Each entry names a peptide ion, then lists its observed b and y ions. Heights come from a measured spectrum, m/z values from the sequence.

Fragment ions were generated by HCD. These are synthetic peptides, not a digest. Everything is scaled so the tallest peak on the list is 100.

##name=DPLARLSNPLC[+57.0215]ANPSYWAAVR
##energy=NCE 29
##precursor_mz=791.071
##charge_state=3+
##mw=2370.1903
#Mass,Height,label
175.119,11,y(1)
213.087,3,b(2)
274.187,4,y(2)
277.158,3,b(5)²⁺
345.224,4,y(3)
416.262,10,y(4)
434.238,19,b(8)²⁺
475.248,23,y(8)²⁺
482.764,29,b(9)²⁺
532.270,4,y(9)²⁺
539.306,10,b(10)²⁺
553.309,4,b(5)
602.341,16,y(5)
619.322,10,b(11)²⁺
752.872,4,y(13)²⁺
765.404,15,y(6)
852.436,11,y(7)
867.468,69,b(8)
949.489,100,y(8)
1023.521,5,y(18)²⁺
1063.532,23,y(9)
1077.605,23,b(10)
1134.569,19,y(10)
1237.636,3,b(11)
1294.600,30,y(11)
1308.673,8,b(12)
1422.716,11,b(13)

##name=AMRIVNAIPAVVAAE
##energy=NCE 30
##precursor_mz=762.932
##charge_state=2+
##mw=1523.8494
#Mass,Height,label
148.060,16,y(1)
219.098,18,y(2)
290.135,8,y(3)
378.713,6,b(7)²⁺
389.203,6,y(4)
435.255,15,b(8)²⁺
483.781,11,b(9)²⁺
488.271,1,y(5)
519.300,25,b(10)²⁺
568.834,27,b(11)²⁺
571.338,2,b(5)
618.368,10,b(12)²⁺
653.887,2,b(13)²⁺
656.361,14,y(7)
685.381,2,b(6)
756.419,16,b(7)
869.503,100,b(8)
1037.592,20,b(10)
1136.661,26,b(11)
1235.729,12,b(12)
1306.766,5,b(13)

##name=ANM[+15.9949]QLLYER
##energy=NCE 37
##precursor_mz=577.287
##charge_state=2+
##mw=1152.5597
#Mass,Height,label
175.119,64,y(1)
186.087,22,b(2)
304.162,19,y(2)
333.123,19,b(3)
467.225,75,y(3)
580.309,100,y(4)
693.393,63,y(5)
821.452,55,y(6)
968.487,8,y(7)

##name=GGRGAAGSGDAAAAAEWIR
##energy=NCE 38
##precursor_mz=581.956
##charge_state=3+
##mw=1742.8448
#Mass,Height,label
175.119,60,y(1)
271.151,5,b(3)
288.203,15,y(2)
307.654,8,b(8)²⁺
393.678,38,b(10)²⁺
399.210,7,b(5)
429.197,27,b(11)²⁺
464.715,13,b(12)²⁺
470.247,21,b(6)
474.282,36,y(3)
500.234,5,b(13)²⁺
527.268,20,b(7)
537.272,5,y(10)²⁺
603.325,31,y(4)
614.300,11,b(8)
671.322,18,b(9)
674.362,72,y(5)
745.399,81,y(6)
786.349,100,b(10)
815.408,4,y(17)²⁺
816.436,72,y(7)
857.386,36,b(11)
887.473,28,y(8)
928.423,16,b(12)
958.510,6,y(9)
999.460,6,b(13)

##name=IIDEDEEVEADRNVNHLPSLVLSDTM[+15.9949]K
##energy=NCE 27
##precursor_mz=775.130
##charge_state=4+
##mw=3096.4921
#Mass,Height,label
147.113,3,y(1)
227.175,27,b(2)
342.202,6,b(3)
395.196,5,y(3)
553.792,17,y(10)²⁺
597.255,5,y(5)
610.334,3,y(11)²⁺
626.954,3,b(16)³⁺
664.648,2,b(17)³⁺
678.863,3,y(12)²⁺
710.339,9,y(6)
809.407,6,y(7)
871.397,3,b(15)²⁺
876.425,8,y(23)³⁺
919.440,9,y(24)³⁺
922.491,3,y(8)
939.927,17,b(16)²⁺
957.782,100,y(25)³⁺
995.477,18,y(26)³⁺
996.469,11,b(17)²⁺
1009.523,3,y(9)
1013.523,2,y(18)²⁺
1078.044,3,y(19)²⁺
1088.511,3,b(19)²⁺
1106.576,50,y(10)
1127.578,2,y(20)²⁺
1219.660,3,y(11)

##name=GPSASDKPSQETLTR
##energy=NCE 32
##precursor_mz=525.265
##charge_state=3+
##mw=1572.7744
#Mass,Height,label
155.081,43,b(2)
175.119,5,y(1)
242.114,18,b(3)
276.167,5,y(2)
313.151,12,b(4)
389.251,7,y(3)
466.246,12,y(8)²⁺
490.298,18,y(4)
530.293,22,y(9)²⁺
587.807,9,y(10)²⁺
619.341,15,y(5)
631.323,47,y(11)²⁺
643.305,2,b(7)
666.841,36,y(12)²⁺
710.357,100,y(13)²⁺
747.400,4,y(6)
834.432,7,y(7)
931.484,66,y(8)
1059.579,2,y(9)
1174.606,1,y(10)

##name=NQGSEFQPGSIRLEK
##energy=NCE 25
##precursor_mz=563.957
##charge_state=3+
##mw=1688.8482
#Mass,Height,label
147.113,3,y(1)
243.109,29,b(2)
300.130,3,b(3)
387.162,2,b(4)
450.269,26,y(8)²⁺
514.298,5,y(9)²⁺
516.205,4,b(5)
587.833,18,y(10)²⁺
652.354,9,y(11)²⁺
663.273,2,b(6)
695.870,15,y(12)²⁺
724.381,100,y(13)²⁺
788.410,2,y(14)²⁺
802.478,3,y(7)
899.531,24,y(8)

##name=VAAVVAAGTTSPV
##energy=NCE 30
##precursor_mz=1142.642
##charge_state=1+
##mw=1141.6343
#Mass,Height,label
171.113,9,b(2)
215.139,48,y(2)
242.150,42,b(3)
302.171,15,y(3)
341.218,100,b(4)
440.287,42,b(5)
511.324,64,b(6)
582.361,57,b(7)
632.325,7,y(7)
639.382,34,b(8)
740.430,28,b(9)

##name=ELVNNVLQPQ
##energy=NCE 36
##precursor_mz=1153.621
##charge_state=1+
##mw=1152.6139
#Mass,Height,label
147.076,15,y(1)
243.134,100,b(2)
244.129,52,y(2)
342.202,45,b(3)
456.245,35,b(4)
570.288,56,b(5)
669.357,45,b(6)

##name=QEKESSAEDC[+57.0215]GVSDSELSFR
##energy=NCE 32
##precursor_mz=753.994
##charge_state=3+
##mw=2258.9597
#Mass,Height,label
175.119,6,y(1)
322.187,7,y(2)
409.219,12,y(3)
502.712,4,b(9)²⁺
522.303,13,y(4)
651.346,7,y(5)
738.378,27,y(6)
853.405,25,y(7)
940.437,100,y(8)
1004.417,5,b(9)
1039.505,11,y(9)
1096.527,25,y(10)
1221.469,4,b(11)
1256.558,4,y(11)

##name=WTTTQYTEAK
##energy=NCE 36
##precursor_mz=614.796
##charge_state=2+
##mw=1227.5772
#Mass,Height,label
147.113,41,y(1)
218.150,100,y(2)
288.134,23,b(2)
347.193,31,y(3)
448.240,91,y(4)
490.230,7,b(4)
611.304,84,y(5)
739.362,35,y(6)
840.410,49,y(7)
941.457,78,y(8)
1042.505,44,y(9)

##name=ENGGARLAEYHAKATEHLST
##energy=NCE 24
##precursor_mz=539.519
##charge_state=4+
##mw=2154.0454
#Mass,Height,label
120.066,35,y(1)
207.098,13,y(2)
244.093,5,b(2)
419.879,5,y(11)³⁺
462.893,3,y(12)³⁺
479.254,8,y(9)²⁺
531.254,81,b(10)²⁺
547.783,8,y(10)²⁺
576.301,5,y(15)³⁺
599.980,13,y(16)³⁺
612.631,5,b(17)³⁺
618.987,16,y(17)³⁺
629.315,16,y(11)²⁺
637.994,100,y(18)³⁺
650.326,4,b(18)³⁺
676.008,15,y(19)³⁺
679.336,9,b(19)³⁺
693.836,20,y(12)²⁺
729.355,10,y(13)²⁺
898.438,3,b(9)